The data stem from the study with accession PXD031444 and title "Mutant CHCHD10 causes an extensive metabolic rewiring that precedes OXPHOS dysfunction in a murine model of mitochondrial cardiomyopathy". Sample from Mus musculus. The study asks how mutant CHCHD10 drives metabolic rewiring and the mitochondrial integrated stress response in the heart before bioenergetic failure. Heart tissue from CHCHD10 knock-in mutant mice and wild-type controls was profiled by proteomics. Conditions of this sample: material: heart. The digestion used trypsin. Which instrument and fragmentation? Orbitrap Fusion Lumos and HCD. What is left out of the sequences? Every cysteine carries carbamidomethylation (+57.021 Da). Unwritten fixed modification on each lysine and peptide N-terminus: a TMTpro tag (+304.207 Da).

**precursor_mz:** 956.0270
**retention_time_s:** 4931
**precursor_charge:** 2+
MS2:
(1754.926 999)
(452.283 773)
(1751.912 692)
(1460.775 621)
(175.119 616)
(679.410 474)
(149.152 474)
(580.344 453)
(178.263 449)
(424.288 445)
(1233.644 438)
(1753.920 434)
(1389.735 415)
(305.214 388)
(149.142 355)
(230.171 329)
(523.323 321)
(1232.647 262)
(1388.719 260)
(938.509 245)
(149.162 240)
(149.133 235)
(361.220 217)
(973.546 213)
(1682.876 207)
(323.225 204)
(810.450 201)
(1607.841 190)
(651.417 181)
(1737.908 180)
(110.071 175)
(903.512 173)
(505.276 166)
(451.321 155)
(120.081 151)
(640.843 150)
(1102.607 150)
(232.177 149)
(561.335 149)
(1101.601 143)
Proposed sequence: FAGVMQAAQAASISVR - very strong
Formula: C77[13C]7H140N22[15N]2O24S; Monoisotopic mass: 1910.0369 Da; Error: +1.4 ppm; Cleavages seen: 9 of 15; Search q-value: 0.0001; From protein: Hydroxymethylglutaryl-CoA lyase, mitochondrial (Hmgcl, P38060); Residues: 150-165; Neutral mass: 1910.039 Da; Stretches of unproven order: A7-A11, S12-I13, S14-V15
Labelled peaks:
imm. F: 120.081
y1: 175.119
tag ion: 305.214
y3: 361.220
a1: 424.288
b1: 452.283
b2: 523.323
y5: 561.335
b3: 580.344
a4: 651.417
b4: 679.410
b5: 810.450
b6: 938.509
y10: 973.546
y11: 1101.601
y11 M+1: 1102.607
y12: 1232.647